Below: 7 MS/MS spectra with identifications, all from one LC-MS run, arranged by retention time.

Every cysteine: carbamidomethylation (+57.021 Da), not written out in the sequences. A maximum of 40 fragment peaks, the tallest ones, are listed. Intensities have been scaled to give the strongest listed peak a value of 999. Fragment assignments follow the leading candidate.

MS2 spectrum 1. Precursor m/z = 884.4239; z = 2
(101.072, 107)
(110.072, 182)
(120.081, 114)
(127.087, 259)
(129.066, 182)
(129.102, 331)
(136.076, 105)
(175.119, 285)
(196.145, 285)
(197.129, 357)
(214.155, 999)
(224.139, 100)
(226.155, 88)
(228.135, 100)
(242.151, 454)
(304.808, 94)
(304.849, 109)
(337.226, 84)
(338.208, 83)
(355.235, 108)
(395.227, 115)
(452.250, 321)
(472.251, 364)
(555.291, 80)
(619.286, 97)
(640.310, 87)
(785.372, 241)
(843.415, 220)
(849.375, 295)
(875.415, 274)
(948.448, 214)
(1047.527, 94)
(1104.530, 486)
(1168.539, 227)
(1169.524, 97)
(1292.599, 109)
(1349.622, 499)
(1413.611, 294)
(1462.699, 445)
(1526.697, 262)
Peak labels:
mz,ion
175.12,y1
472.25,y4
619.29,y5
849.38,y7
948.45,y8
1168.54,y10
1413.61,y13
1526.70,y14
242.15,b2
355.24,b3
555.29,y5-CH4SO
1104.53,y10-CH4SO
1292.60,y12-CH4SO
1349.62,y13-CH4SO
1462.70,y14-CH4SO
224.14,b2-H2O
337.23,b3-H2O
338.21,b3-NH3
395.23,b4-NH3
452.25,b5-NH3
640.31,b7-NH3
101.07,a1
214.16,a2
875.42,prec-H2O++
228.14,internal LGG
136.08,Imm-Y
Match: QILGGMGYVTEM[+15.9949]PAER
Confidence: 0.99
From protein: Short-chain specific acyl-CoA dehydrogenase, mitochondrial (ACADS, P16219)
Residues whose order the peaks leave open: Q1-I2, G4-M6, G7-Y8, T10-E11, P13-E15

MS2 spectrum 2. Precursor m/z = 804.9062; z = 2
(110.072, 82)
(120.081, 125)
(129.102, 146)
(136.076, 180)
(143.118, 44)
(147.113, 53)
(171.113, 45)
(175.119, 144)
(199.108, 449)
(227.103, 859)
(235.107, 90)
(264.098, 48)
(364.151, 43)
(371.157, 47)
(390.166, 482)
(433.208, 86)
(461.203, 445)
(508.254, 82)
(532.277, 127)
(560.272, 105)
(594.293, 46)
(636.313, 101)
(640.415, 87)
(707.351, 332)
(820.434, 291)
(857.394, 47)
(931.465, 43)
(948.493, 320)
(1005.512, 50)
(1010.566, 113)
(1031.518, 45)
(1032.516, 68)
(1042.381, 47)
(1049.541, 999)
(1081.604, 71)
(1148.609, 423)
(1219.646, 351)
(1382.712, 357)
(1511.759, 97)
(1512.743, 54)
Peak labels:
mz,ion
175.12,y1
508.25,y4
636.31,y5
707.35,y6
820.43,y7
948.49,y8
1049.54,y9
1148.61,y10
1219.65,y11
1382.71,y12
1511.76,y13
227.10,b2
390.17,b3
461.20,b4
560.27,b5
931.47,y8-NH3
1032.52,y9-NH3
199.11,a2
433.21,a4
532.28,a5
143.12,internal AV-CO
171.11,internal AV
235.11,internal YA
364.15,internal EYA
136.08,Imm-Y
Match: PEYAVTQLAQTTMR
Confidence: 0.99
From protein: Stomatin-like protein 2, mitochondrial (STOML2, Q9UJZ1)
Residues whose order the peaks leave open: T11-M13

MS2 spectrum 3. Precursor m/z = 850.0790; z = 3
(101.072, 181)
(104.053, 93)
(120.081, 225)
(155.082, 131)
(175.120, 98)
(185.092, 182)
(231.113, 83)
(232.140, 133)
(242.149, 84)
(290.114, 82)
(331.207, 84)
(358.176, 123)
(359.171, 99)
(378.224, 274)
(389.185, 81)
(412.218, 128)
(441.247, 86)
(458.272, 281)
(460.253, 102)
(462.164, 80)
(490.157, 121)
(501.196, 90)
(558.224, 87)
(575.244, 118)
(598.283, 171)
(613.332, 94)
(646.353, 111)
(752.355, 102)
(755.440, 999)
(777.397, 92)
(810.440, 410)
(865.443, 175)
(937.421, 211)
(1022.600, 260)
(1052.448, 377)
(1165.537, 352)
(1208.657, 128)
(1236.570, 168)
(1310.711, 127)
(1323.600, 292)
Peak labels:
mz,ion
175.12,y1
232.14,y2
331.21,y3
460.25,y4
646.35,y6
777.40,y7
937.42,y8
1052.45,y9
1165.54,y10
1236.57,y11
1323.60,y12
101.07,Imm-Q
104.05,Imm-M
120.08,Imm-F
Match: [+43.0058]-QLADHIKFTQSALDCMSVEVGR
Confidence: 0.95
From protein: Dynactin subunit 1 (DCTN1, Q14203)
Residues whose order the peaks leave open: Q1-Q10, S17-V18

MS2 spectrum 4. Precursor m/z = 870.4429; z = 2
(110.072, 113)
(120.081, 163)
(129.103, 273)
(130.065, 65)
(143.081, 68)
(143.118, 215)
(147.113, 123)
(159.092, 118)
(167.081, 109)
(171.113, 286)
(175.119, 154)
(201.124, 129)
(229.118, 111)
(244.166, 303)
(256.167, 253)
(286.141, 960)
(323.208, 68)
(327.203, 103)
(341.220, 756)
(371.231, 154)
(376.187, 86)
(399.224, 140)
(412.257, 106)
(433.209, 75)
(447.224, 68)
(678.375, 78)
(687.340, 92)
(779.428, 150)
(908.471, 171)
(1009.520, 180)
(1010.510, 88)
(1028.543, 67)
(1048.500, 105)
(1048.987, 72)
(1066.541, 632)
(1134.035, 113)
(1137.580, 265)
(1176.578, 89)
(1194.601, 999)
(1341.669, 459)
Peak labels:
mz,ion
175.12,y1
678.38,y6
779.43,y7
908.47,y8
1009.52,y9
1066.54,y10
1137.58,y11
1194.60,y12
1341.67,y13
171.11,b2
286.14,b3
399.22,b4
1176.58,y12-H2O
143.12,a2
371.23,a4
201.12,internal DL-CO
229.12,internal DL
376.19,internal DLF
433.21,internal DLFG
120.08,Imm-F
Match: AVDLFGAGTETTSTTLR
Confidence: 0.99
From protein: Cytochrome P450 2C9 (CYP2C9, P11712)
Residues whose order the peaks leave open: A1-V2, T12-L16

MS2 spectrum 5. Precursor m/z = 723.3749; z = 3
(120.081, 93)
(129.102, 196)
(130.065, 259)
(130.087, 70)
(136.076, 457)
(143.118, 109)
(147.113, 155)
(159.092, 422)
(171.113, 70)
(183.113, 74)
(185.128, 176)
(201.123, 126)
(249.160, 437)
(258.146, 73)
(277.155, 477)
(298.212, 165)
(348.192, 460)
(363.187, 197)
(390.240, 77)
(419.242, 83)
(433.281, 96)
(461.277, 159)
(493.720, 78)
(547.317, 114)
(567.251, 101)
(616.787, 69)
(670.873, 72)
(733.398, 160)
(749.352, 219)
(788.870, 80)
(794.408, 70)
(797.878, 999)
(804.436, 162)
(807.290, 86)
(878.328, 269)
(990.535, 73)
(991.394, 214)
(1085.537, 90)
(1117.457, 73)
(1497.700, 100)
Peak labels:
mz,ion
147.11,y1
363.19,y3
794.41,y7
1085.54,y10
1497.70,y14
749.35,y14++
797.88,y15++
277.16,b2
348.19,b3
461.28,b4
129.10,y1-H2O
130.09,y1-NH3
258.15,y2-H2O
788.87,y15-H2O++
249.16,a2
433.28,a4
185.13,internal LA
298.21,internal LAL
120.08,Imm-F
136.08,Imm-Y
Match: YLALLPPDAEGPHGQFVSEK
Confidence: 0.90
From protein: Carbonyl reductase [NADPH] 1 (CBR1, P16152)
Residues whose order the peaks leave open: Y1-L2, P7-E10, G11-H13, G14-V17, S18-E19

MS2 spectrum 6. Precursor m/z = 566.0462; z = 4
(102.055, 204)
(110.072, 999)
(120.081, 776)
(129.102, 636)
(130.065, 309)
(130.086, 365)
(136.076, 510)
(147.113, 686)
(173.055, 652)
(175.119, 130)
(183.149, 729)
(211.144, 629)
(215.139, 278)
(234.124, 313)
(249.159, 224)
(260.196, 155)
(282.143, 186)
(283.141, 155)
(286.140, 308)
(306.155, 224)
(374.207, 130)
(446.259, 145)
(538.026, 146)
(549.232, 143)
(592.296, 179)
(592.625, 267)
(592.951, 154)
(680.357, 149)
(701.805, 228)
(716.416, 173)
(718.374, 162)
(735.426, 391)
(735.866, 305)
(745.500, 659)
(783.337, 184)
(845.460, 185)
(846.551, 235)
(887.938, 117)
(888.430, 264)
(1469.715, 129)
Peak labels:
mz,ion
147.11,y1
260.20,y2
716.42,y6
845.46,y7
1469.72,y12
887.94,y15++
592.30,y15+++
211.14,b2
129.10,y1-H2O
130.09,y1-NH3
183.15,a2
306.16,internal PAH
374.21,internal PLY
102.06,Imm-E
110.07,Imm-H
120.08,Imm-F
136.08,Imm-Y
592.63,y15+++ 13C
Match: LPLYPAHPQDFHEVEDLIK
Confidence: 0.90
From protein: Phenazine biosynthesis-like domain-containing protein (PBLD, P30039)
Residues whose order the peaks leave open: L1-P2, L3-Y4, P5-H7, P8-H12, V14-L17

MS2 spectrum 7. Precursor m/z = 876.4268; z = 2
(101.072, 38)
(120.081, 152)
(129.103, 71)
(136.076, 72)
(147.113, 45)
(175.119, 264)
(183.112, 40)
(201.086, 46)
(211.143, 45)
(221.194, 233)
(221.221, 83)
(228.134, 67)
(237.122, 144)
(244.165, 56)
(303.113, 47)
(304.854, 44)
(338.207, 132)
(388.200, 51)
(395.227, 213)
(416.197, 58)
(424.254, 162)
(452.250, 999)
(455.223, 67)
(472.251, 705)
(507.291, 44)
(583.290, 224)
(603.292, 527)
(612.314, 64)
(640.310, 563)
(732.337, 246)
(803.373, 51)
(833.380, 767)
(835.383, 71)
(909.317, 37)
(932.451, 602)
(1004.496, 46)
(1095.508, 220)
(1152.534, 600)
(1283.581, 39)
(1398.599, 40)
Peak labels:
mz,ion
175.12,y1
472.25,y4
603.29,y5
732.34,y6
833.38,y7
932.45,y8
1095.51,y9
1152.53,y10
1283.58,y11
455.22,y4-NH3
338.21,b3-NH3
395.23,b4-NH3
452.25,b5-NH3
583.29,b6-NH3
640.31,b7-NH3
803.37,b8-NH3
101.07,a1
201.09,internal AE
228.13,internal LGG
303.11,internal GGMG
136.08,Imm-Y
Match: QILGGMGYVTEMPAER
Confidence: 0.99
From protein: Short-chain specific acyl-CoA dehydrogenase, mitochondrial (ACADS, P16219)
Residues whose order the peaks leave open: Q1-G5, P13-E15

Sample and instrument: The material is from Homo sapiens. Fragmentation type: HCD.